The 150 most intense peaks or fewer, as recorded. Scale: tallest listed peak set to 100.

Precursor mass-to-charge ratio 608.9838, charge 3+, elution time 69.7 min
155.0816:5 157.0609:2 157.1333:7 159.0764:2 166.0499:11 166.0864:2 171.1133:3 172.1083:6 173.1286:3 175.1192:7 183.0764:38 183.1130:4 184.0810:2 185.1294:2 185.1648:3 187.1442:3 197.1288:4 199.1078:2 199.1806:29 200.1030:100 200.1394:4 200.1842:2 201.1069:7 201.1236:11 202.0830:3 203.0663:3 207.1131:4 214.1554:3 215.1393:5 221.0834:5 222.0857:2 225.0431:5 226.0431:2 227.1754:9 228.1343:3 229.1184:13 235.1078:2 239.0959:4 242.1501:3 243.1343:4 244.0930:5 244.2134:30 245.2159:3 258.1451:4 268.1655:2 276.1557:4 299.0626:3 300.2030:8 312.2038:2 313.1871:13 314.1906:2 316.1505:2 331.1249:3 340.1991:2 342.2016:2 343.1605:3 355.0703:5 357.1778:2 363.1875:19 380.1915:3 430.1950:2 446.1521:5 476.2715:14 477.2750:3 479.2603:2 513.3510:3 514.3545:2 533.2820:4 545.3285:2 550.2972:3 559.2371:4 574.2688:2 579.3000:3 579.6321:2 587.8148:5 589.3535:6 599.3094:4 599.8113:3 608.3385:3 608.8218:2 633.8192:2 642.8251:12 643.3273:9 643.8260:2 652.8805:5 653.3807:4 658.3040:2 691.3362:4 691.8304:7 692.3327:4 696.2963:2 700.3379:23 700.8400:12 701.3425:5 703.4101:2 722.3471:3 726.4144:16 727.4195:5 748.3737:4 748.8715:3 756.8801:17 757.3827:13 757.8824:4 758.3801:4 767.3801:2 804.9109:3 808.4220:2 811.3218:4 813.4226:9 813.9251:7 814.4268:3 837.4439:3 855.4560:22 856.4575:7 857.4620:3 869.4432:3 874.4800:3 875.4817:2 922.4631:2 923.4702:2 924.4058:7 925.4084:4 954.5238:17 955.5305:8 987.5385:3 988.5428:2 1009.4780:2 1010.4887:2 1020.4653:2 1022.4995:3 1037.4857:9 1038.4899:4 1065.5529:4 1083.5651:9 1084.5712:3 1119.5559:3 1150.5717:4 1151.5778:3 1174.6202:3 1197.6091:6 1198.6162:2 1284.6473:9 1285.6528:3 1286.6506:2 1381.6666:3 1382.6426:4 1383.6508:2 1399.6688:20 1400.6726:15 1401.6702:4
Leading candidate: AQIIDSNEVEHILSEK
Probability: 0.99
Alternative assignments: none close
Matched intensity: 71%
Bonds covered: 13 of 15
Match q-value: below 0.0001
Protein: non-specific serine/threonine protein kinase (EHI_053040, C4M3C2)
Taxon: Entamoeba histolytica
Measured neutral mass: 1823.930 Da
Order taken from the database: A1-Q2, E15-K16
Fragment annotation: 200.1030 -> b2, 183.0764 -> b2-NH3, 199.1806 -> int II-CO, 700.3379 -> y12^2+, 855.4560 -> y7, 1399.6688 -> y12, 363.1875 -> y3, 954.5238 -> y8, 756.8801 -> y13^2+, 726.4144 -> y6, 1400.6726 -> y12 isotope, 476.2715 -> y4, 229.1184 -> int ID, 757.3827 -> y13^2+ isotope, 313.1871 -> b3, 642.8251 -> y11^2+, 700.8400 -> y12^2+ isotope, 201.1236 -> int LS, 1083.5651 -> y9, 227.1754 -> int II, 1284.6473 -> y11, 643.3273 -> y11^2+ isotope, 813.4226 -> y14^2+, 955.5305 -> y8 isotope, 691.8304 -> y12-NH3^2+, 856.4575 -> y7 isotope, 201.1069 -> b2 isotope, 813.9251 -> y14^2+ isotope, 589.3535 -> y5, 172.1083 -> a2, 1197.6091 -> y10, 727.4195 -> y6 isotope, 244.0930 -> int NE, 701.3425 -> y12^2+ 2nd isotope, 446.1521 -> int DSNE, 258.1451 -> y2-H2O, 758.3801 -> y13^2+ 3rd isotope, 692.3327 -> y12-NH3^2+ isotope, 691.3362 -> y12-H2O^2+, 1401.6702 -> y12 2nd isotope, 1382.6426 -> y12-NH3, 757.8824 -> y13^2+ 2nd isotope, 183.1130 -> int LS-H2O, 1065.5529 -> y9-H2O, 276.1557 -> y2, 599.3094 -> y10^2+, 748.3737 -> y13-NH3^2+, 533.2820 -> y9-H2O^2+, 1084.5712 -> y9 isotope, 173.1286 -> int LS-CO, 1285.6528 -> y11 isotope, 331.1249 -> int SNE, 343.1605 -> int NEV, 214.1554 -> int QI-CO, 748.8715 -> y13-NH3^2+ isotope, 814.4268 -> y14^2+ 2nd isotope, 202.0830 -> int SN, 804.9109 -> y14-NH3^2+, 477.2750 -> y4 isotope, 599.8113 -> y10^2+ isotope, 837.4439 -> y7-H2O, 380.1915 -> int EHI, 203.0663 -> int DS, 857.4620 -> y7 2nd isotope, 1381.6666 -> y12-H2O, 242.1501 -> int QI, 430.1950 -> int IDSN, 633.8192 -> y11-H2O^2+, 1286.6506 -> y11 2nd isotope, 342.2016 -> int IID, 643.8260 -> y11^2+ 2nd isotope, 479.2603 -> int VEHI, 1383.6508 -> y12-NH3 isotope, 314.1906 -> b3 isotope, 316.1505 -> int IDS, 200.1842 -> int II-CO isotope, 184.0810 -> b2-NH3 isotope, 1198.6162 -> y10 isotope

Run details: The material is from Entamoeba histolytica HM-1:IMSS. Experimental condition: strain: HM-1:IMSS; material: trophozoites; genotype: HA-EhRacM overexpression; treatment: DSP crosslinking; medium: BIS medium; extract: anti-HA co-immunoprecipitation eluate. Digestion enzyme: trypsin. Measured on Orbitrap Fusion Lumos.